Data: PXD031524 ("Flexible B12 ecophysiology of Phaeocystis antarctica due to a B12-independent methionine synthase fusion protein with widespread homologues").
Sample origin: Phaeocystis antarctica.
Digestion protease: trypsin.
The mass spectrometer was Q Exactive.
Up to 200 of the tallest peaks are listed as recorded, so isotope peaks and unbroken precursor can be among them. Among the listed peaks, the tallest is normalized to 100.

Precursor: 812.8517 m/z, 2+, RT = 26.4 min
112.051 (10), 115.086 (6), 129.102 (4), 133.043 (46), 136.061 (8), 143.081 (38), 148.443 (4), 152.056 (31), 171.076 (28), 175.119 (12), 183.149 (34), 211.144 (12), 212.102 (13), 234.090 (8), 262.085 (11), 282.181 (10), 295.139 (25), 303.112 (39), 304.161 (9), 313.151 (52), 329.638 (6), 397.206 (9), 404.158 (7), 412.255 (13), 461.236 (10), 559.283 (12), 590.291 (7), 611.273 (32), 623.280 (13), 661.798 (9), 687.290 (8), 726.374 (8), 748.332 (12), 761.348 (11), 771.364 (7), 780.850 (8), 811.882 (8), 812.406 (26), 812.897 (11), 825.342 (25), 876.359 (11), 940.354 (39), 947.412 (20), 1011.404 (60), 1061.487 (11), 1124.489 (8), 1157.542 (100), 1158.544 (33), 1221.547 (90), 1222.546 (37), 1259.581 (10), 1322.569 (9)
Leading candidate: AAC(cam)TPIADSDATM(ox)ER
Assignment confidence: 99%
Close rivals: none found
Formula: C63H105N19O27S2 | Error: +1.2 ppm | Intensity explained: 62% | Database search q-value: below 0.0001 | From protein: C2 domain-containing protein (PANT1444_LOCUS20976, A0A7S0I5B6)
Ion assignments:
* 115.086 = a2+
* 133.043 = immonium C(cam)
* 143.081 = b2+
* 175.119 = y1+
* 183.149 = int. PI-CO
* 211.144 = int. PI
* 234.090 = int. C(cam)T-CO
* 262.085 = int. C(cam)T
* 282.181 = int. PIA
* 303.112 = b3+
* 304.161 = y2+
* 397.206 = int. PIAD
* 404.158 = b4+
* 559.283 = y5-CH4SO+
* 611.273 = y11++
* 623.280 = y5+
* 661.798 = y12++
* 780.850 = parent-CH4SO++
* 825.342 = y7+
* 1011.404 = y9+
* 1124.489 = y10+
* 1157.542 = y11-CH4SO+
* 1158.544 = y11-CH4SO+ isotope
* 1221.547 = y11+
* 1222.546 = y11+ isotope